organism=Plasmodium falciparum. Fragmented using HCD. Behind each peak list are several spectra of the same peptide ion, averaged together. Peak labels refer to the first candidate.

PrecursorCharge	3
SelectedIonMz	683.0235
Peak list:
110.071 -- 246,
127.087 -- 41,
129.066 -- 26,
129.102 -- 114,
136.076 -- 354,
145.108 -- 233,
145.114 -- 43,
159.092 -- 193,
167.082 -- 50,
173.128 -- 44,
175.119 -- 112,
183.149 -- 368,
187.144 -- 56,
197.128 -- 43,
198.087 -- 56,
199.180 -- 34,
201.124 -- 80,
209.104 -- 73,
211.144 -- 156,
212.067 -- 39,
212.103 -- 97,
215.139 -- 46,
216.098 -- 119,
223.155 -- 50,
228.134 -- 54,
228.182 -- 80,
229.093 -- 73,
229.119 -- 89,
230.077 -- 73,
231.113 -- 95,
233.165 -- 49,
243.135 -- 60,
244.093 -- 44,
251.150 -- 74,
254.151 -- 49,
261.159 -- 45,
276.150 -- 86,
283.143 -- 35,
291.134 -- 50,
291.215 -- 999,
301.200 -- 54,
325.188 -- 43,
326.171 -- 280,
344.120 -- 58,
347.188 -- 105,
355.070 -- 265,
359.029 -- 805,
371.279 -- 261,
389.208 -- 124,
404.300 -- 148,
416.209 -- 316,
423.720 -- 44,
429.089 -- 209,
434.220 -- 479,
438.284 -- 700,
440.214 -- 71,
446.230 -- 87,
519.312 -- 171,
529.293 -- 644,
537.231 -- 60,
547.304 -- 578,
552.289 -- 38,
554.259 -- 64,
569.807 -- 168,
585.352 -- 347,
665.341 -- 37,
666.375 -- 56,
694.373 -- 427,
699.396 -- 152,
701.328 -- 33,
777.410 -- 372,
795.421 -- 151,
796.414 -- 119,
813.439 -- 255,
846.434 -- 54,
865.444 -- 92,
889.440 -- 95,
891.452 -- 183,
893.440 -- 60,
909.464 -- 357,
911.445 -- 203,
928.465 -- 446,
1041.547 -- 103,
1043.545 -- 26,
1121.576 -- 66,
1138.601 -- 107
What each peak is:
y1 +K[+144.1021]: 291.215
y2 +F: 438.284
y3 +F: 585.352
y4 +N: 699.396
y5 +N: 813.439
y6 +D: 928.465
y7 +L: 1041.547
y8 +P: 1138.601
y8(2+): 569.807
b1 +[+144.1021]-M: 276.150
b2 +A: 347.188
b3 +S: 434.220
b4 +I: 547.304
b5 +F: 694.373
b6 +T: 795.421
b7 +N: 909.464
y5-17: 796.414
y6-17: 911.445
y8-17: 1121.576
b3-18: 416.209
b4-18: 529.293
b6-18: 777.410
b7-18: 891.452
a4: 519.312
a5: 666.375
int SI-28: 173.128
int PL-28: 183.149
int TN-18: 198.087
int SI: 201.124
int PL: 211.144
int NP: 212.103
int TN: 216.098
int NN: 229.093
int LD: 229.119
int DN: 230.077
int IF-28: 233.165
int IF: 261.159
int NPL: 325.188
int PLD: 326.171
int DNN: 344.120
int NPLD: 440.214
int PLDNN: 554.259
int PLDNNF: 701.328
tag ion: 145.108
Proposed peptide: [+144.1021]-MASIFTNPLDNNFFK[+144.1021] (confidence 0.99)
PTMs: an iTRAQ 4-plex tag on the N-terminus and an iTRAQ 4-plex tag on K15 | Calculated mass: 2046.0488 Da | Residues whose order the peaks leave open: none